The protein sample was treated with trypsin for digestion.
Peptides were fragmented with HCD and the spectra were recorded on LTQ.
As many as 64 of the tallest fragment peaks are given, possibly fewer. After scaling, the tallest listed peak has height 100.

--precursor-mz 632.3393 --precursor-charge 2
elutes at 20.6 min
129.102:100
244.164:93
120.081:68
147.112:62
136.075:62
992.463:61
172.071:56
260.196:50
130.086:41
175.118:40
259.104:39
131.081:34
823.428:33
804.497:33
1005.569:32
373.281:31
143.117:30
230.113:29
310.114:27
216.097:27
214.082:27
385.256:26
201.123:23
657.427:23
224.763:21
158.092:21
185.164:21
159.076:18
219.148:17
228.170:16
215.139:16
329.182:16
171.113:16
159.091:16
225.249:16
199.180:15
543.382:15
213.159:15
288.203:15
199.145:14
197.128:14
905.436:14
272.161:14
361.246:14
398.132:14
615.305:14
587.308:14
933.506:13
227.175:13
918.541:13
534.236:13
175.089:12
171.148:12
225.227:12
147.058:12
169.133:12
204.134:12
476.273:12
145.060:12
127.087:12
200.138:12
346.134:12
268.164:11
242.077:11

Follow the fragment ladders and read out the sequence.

The 2+ precursor ion, m/z 632.3393, has neutral mass 1262.664 Da.

For the y series, read from the C-terminus and start from water plus a proton (19.018):
y1 147.112: +128.094 = K
y2 260.196: +113.084 = L/I
y3 373.281: +113.085 = L/I
y5 543.382: +170.101 = a gap that could be A + V, or G + L/I
y6 657.427: +114.045 = N
y7 804.497: +147.070 = F
y8 918.541: +114.044 = N
y9 1005.569: +87.028 = S
Mass difference, last y ion to MH+: 258.10 = tentatively E + E

b-ion ladder, read starting at the N-terminus, from a single proton (1.007):
b1 145.060: +144.053 = S with the terminal +57.02
b2 259.104: +114.044 = N
b3 346.134: +87.030 = S

These singly charged ions give only part of the sequence: [Carbamidomethyl]-SNSNFN[170.101 Da]LLK. L = Leu or Ile.

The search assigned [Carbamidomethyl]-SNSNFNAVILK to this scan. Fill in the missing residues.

AV weighs 170.106, for the gap of 170.101.
Total: 1262.662 Da calculated, 1262.664 Da from the precursor.

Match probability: 0.85
Identified fragments:
- imm(F), 120.08
- y1-H2O, 129.10
- y1-NH3, 130.09
- b1, 145.06
- y1, 147.11
- b2-NH3, 242.08
- b2, 259.10
- y2, 260.20
- b3, 346.13
- y3, 373.28
- y5, 543.38
- y6, 657.43
- y7, 804.50
- y8, 918.54
- y9, 1005.57